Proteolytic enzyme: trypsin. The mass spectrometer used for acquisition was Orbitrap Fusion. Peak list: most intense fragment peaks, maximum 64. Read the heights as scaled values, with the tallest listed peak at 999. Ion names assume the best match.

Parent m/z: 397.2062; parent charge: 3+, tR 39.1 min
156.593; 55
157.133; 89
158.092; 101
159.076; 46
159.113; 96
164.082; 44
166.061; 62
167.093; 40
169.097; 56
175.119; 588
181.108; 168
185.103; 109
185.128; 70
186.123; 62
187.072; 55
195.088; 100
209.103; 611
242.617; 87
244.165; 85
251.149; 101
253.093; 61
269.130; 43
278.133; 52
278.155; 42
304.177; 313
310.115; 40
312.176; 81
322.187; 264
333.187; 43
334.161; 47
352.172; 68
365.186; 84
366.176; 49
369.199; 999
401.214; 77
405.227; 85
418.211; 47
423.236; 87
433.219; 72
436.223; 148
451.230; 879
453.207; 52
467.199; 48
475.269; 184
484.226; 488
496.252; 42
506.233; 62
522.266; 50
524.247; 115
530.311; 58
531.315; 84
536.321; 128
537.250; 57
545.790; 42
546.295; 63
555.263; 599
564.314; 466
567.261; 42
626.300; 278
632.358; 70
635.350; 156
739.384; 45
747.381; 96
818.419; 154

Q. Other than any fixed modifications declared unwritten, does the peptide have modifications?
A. No reportable modification.

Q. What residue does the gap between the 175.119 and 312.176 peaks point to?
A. Spacing 137.057 -> histidine (H), residue mass 137.059.

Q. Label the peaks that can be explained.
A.
y2(2+)	156.59
AL-28 internal	157.13
y1-17	158.09
AD-28 internal	159.08
GH-28 internal	167.09
y1	175.12
a2	181.11
y3(2+)	185.10
AL internal	185.13
AD internal	187.07
GH internal	195.09
b2	209.10
y4(2+)	242.62
y5-18(2+)	269.13
y5(2+)	278.13
b3-18	304.18
DGH internal	310.12
y2	312.18
b3	322.19
y3-17	352.17
y3	369.20
a4	423.24
b4-18	433.22
b4	451.23
y4-17	467.20
y4	484.23
a5	536.32
y5-18	537.25
y5	555.26
b5	564.31
y6	626.30
b6	635.35
y7	739.38

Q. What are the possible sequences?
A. HALELAADGHR, 0.99

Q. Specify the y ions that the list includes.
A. y1, y2, y3, y4, y5, y6 and y7.

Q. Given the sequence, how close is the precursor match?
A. Taking 397.2073 as the calculated m/z, the error equals -2.7 ppm.